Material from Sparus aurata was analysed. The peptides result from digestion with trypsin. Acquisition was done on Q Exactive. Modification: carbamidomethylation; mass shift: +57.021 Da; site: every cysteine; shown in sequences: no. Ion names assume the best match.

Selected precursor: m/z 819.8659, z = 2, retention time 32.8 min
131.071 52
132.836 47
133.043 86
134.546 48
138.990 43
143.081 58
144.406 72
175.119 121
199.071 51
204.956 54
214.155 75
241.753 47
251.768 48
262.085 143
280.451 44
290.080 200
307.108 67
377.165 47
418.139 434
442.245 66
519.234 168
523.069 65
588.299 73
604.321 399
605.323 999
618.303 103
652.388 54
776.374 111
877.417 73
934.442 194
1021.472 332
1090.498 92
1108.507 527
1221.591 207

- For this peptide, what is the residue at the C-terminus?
  Residue: arginine (R).

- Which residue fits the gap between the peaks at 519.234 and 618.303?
  Between the peaks lies a gap of 99.069, matching valine (V), for which the residue mass is 99.068.

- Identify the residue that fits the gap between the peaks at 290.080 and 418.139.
  Gap: 128.059 | Match: glutamine (Q) | Residue mass: 128.059

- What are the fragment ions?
  175.119 y1 | 519.234 y4 | 618.303 y5 | 776.374 y7 | 877.417 y8 | 934.442 y9 | 1021.472 y10 | 1108.507 y11 | 1221.591 y12 | 290.080 b2 | 418.139 b3 | 1090.498 y11-H2O | 133.043 a1 | 262.085 a2

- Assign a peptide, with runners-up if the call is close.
  CEQLSSGTSAVCSPR [confident, 99%]

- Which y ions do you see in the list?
  y1, y4, y5, y7, y8, y9, y10, y11 and y12.